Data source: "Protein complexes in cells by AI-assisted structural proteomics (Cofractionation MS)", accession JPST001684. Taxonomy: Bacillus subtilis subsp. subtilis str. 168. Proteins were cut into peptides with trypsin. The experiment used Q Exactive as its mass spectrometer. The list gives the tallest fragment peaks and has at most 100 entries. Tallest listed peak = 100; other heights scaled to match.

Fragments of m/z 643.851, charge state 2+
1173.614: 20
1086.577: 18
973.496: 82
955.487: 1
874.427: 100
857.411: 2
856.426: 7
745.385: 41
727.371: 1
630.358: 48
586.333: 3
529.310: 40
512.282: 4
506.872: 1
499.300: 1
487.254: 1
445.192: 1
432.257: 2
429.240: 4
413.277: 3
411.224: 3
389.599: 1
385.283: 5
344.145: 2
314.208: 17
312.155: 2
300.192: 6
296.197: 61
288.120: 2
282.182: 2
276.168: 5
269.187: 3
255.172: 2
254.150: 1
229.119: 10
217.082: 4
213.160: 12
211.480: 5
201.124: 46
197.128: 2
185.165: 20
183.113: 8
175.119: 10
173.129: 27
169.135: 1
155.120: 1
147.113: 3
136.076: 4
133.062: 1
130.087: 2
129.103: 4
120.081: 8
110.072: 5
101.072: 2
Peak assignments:
  175.119 y1 +R
  276.168 y2 +T
  432.257 y4 +GV
  529.310 y5 +P
  630.358 y6 +T
  745.385 y7 +D
  874.427 y8 +E
  973.496 y9 +V
  487.254 y9^2
  1086.577 y10 +I
  1173.614 y11 +S
  201.124 b2 +IS
  314.208 b3 +I
  413.277 b4 +V
  512.282 y5-NH3
  727.371 y7-H2O
  955.487 y9-H2O
  183.113 b2-H2O
  296.197 b3-H2O
  173.129 a2
  385.283 a4
  185.165 internal IV-CO
  213.160 internal IV
  217.082 internal DT
  229.119 internal VE
  254.150 internal PGV
  282.182 internal SIV-H2O
  300.192 internal SIV
  344.145 internal VED
  445.192 internal VEDT
First choice: ISIVEDTPGVTR 99%
Modified residues: none
Calculated mass: 1285.6878 Da
Matched intensity: 90%
Protein: GTPase Der (der, P50743)
Position in protein: 28-39
Organism: Bacillus subtilis
Order not shown by the fragments: G9-V10